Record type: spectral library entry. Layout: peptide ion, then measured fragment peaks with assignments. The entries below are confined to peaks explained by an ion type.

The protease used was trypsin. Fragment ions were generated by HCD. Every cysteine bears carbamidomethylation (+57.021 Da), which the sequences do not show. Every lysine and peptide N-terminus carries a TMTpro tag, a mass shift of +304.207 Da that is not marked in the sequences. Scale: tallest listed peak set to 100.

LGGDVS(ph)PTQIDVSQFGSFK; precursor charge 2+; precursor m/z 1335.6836
305.212: 19 intact tag
390.301: 17 a1
418.296: 49 b1
451.317: 59 y1
475.316: 13 b2
532.338: 6 b3
598.385: 18 y2
647.364: 90 b4
685.415: 16 y3
718.435: 6 a5
742.437: 50 y4
746.432: 29 b5
815.453: 100 b6-H3PO4
889.504: 40 y5
1000.539: 5 y6-NH3
1013.551: 7 b8-H3PO4
1017.562: 14 y6
1104.593: 41 y7
1141.609: 15 b9-H3PO4
1203.660: 19 y8
1221.576: 5 b9-H2O
1254.689: 11 b10-H3PO4
1318.684: 24 y9
1327.173: 6 p-NH3^2
1369.721: 12 b11-H3PO4
1370.724: 14 b11-H3PO4 iso1
1431.767: 7 y10
1468.789: 7 b12-H3PO4
1559.828: 7 y11
1566.766: 5 b12
1643.861: 6 y12-NH3
1660.868: 5 y12
1757.928: 12 y13
1758.927: 26 y13 iso1
Est. probability: 99%

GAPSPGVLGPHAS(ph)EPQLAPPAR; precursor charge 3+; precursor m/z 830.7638
110.071: 6 immonium H
155.080: 7 internal PG
175.118: 15 y1
207.123: 8 internal PH-CO
235.117: 11 internal PH
292.139: 6 internal GPH
305.213: 6 intact tag
326.180: 5 y3-NH3
343.207: 7 y3
362.234: 12 b1
363.176: 4 internal GPHA
405.276: 7 a2
423.233: 18 y4-NH3
433.271: 45 b2
440.259: 100 y4
511.296: 26 y5
589.360: 4 a4
599.344: 13 b4-H2O
617.355: 42 b4
628.327: 8 y12-H3PO4^2
628.855: 4 b11-H2O^2
629.355: 5 b11-H2O^2 iso1
637.859: 25 b11^2
673.377: 11 b12^2
676.854: 10 y13-H3PO4^2
705.364: 13 y14-H3PO4^2
705.865: 14 y14-H3PO4^2 iso1
707.888: 15 b13-H3PO4^2
708.389: 16 b13-H3PO4^2 iso1
725.842: 5 y13^2
726.344: 5 y13^2 iso1
761.907: 6 y15-H3PO4^2
771.428: 40 b6
772.413: 19 b14-H3PO4^2
772.911: 26 b14-H3PO4^2 iso1
798.103: 21 p-H3PO4^3
825.092: 8 p-NH3^3
842.501: 15 a7
849.490: 73 y8
870.496: 42 b7
884.963: 6 b16-H3PO4^2
885.466: 9 b16-H3PO4^2 iso1
888.475: 6 y18-H3PO4^2
888.978: 12 y18-H3PO4^2 iso1
941.506: 4 b17-H3PO4^2
942.007: 8 b17-H3PO4^2 iso1
978.531: 18 y9
980.520: 5 y20-H3PO4^2
983.580: 27 b8
1040.600: 27 b9
1047.553: 28 y10-H3PO4
1118.589: 56 y11-H3PO4
1119.592: 59 y11-H3PO4 iso1
1145.530: 5 y10
1255.647: 10 y12-H3PO4
1352.699: 12 y13-H3PO4
1353.702: 14 y13-H3PO4 iso1
1409.720: 18 y14-H3PO4
1410.722: 24 y14-H3PO4 iso1
1522.803: 8 y15-H3PO4
1523.808: 9 y15-H3PO4 iso1
Est. probability: 99%